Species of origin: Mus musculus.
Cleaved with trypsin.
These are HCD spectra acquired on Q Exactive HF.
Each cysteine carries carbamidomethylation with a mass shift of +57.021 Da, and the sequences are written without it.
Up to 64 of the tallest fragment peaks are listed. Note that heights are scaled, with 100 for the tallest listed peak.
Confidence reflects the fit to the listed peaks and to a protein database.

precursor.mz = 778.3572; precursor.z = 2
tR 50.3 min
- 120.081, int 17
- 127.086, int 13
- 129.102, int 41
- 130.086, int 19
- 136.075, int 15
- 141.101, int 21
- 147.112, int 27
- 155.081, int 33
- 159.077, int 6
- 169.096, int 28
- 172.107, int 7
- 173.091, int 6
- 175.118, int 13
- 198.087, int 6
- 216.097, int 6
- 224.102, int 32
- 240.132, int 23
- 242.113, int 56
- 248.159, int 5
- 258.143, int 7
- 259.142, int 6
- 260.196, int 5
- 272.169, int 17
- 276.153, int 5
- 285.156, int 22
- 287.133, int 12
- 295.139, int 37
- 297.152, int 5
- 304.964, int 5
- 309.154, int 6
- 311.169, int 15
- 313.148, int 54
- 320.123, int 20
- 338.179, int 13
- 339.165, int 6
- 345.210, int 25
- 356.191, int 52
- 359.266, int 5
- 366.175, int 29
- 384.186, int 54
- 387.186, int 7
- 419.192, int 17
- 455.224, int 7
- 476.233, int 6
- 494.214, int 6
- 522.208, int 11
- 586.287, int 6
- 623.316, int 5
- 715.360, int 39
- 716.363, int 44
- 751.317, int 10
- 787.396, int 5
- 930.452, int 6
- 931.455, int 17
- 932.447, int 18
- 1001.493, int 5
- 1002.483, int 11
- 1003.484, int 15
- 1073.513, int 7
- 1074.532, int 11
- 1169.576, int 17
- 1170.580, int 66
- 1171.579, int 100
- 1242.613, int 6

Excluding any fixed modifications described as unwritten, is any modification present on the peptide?
Reportable modification: yes; cyclisation to pyroglutamate on the N-terminus.

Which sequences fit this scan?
{"[-17.0265]-QSWHQTPDFTPTK": "very high"}

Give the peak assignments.
imm F (120.08); y1-H2O (129.10); y1-NH3 (130.09); y1 (147.11); y2 (248.16); y3 (345.21); a4 (494.21); b4 (522.21); y10 2+ (586.29); b6 (751.32); y7-H2O (787.40); y10 (1171.58)

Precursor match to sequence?
m/z (calc) = 778.3624; error = -6.7 ppm.

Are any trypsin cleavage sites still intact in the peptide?
None.